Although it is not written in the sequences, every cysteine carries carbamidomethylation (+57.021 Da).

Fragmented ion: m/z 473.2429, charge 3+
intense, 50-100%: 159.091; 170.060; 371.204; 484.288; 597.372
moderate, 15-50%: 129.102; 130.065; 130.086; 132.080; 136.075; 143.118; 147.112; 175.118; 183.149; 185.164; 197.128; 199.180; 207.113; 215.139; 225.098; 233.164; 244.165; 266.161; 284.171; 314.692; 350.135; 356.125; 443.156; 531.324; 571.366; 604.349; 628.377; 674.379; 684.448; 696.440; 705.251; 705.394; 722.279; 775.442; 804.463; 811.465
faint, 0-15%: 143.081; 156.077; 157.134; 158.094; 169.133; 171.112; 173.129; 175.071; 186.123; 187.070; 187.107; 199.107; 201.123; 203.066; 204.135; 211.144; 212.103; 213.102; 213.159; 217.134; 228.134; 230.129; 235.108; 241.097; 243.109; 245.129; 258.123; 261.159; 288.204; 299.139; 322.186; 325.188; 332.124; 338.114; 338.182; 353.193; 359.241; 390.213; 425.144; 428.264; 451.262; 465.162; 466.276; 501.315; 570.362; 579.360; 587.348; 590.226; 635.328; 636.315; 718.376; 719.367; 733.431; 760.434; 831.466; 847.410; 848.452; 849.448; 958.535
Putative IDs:
* WADSFDVLLSHK (confident, 99%)
Mods: none
Calculated mass: 1416.7038 Da
Intensity explained: 35%
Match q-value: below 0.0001
Protein match: Regulator of G-protein signaling 8 (RGS8, A0A6J2ENC3)
Position in protein: 105-116
Species: Zalophus californianus
Measured neutral mass: 1416.707 Da
Explained peaks: 129.102 y1-18 | 130.086 y1-17 | 147.112 y1 | 159.091 W immonium | 230.129 a2 | 258.123 b2 | 266.161 y2-18 | 284.171 y2 | 332.124 int DSF-18 | 338.182 int LSH | 350.135 int DSF | 353.193 y3-18 | 371.204 y3 | 465.162 int DSFD | 466.276 y4-18 | 484.288 y4 | 579.360 y5-18 | 597.372 y5 | 696.440 y6 | 722.279 b6 | 811.465 y7 | 958.535 y8

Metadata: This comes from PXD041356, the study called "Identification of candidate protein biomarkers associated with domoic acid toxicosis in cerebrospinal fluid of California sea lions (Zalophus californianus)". Source species: Zalophus californianus. Sample conditions: material: cerebrospinal fluid; setting: stranded animals in rehabilitation, collected post-mortem. Digestion was done with trypsin. The peptides were measured on Orbitrap Fusion Lumos.